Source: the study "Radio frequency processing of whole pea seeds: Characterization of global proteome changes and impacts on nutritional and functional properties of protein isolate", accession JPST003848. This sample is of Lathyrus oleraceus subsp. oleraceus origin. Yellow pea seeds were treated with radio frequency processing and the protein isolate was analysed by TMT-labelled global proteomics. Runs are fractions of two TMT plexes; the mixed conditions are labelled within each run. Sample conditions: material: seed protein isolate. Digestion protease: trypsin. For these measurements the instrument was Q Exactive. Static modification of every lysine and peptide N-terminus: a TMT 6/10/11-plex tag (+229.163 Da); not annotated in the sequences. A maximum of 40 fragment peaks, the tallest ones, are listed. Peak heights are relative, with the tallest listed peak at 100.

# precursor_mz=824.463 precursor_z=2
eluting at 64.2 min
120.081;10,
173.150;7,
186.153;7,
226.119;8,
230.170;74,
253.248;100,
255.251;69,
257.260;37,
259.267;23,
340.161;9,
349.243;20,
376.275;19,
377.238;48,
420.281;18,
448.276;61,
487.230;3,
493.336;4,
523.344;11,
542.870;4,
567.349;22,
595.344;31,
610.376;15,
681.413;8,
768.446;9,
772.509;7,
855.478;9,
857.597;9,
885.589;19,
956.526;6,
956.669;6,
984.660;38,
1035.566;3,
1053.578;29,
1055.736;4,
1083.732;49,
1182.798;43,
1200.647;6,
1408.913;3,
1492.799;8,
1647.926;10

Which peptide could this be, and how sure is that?
* FAFPTSSASFK, probability 99%

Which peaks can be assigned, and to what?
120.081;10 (F immonium),
173.150;7 (none),
186.153;7 (none),
226.119;8 (none),
230.170;74 (whole tag),
253.248;100 (none),
255.251;69 (none),
257.260;37 (none),
259.267;23 (none),
340.161;9 (none),
349.243;20 (a1),
376.275;19 (y1),
377.238;48 (b1),
420.281;18 (a2),
448.276;61 (b2),
487.230;3 (none),
493.336;4 (none),
523.344;11 (y2),
542.870;4 (none),
567.349;22 (a3),
595.344;31 (b3),
610.376;15 (y3),
681.413;8 (y4),
768.446;9 (y5),
772.509;7 (none),
855.478;9 (y6),
857.597;9 (none),
885.589;19 (none),
956.526;6 (y7),
956.669;6 (none),
984.660;38 (none),
1035.566;3 (y8-H2O),
1053.578;29 (y8),
1055.736;4 (none),
1083.732;49 (none),
1182.798;43 (none),
1200.647;6 (y9),
1408.913;3 (none),
1492.799;8 (none),
1647.926;10 (none)

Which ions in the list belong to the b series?
b1, b2 and b3.

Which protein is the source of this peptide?
DUF7733 domain-containing protein (KIW84_051905, A0A9D4WNB4, Pisum sativum), residues 151 to 161.

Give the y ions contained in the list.
y1, y2, y3, y4, y5, y6, y7, y8 and y9.

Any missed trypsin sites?
There are none.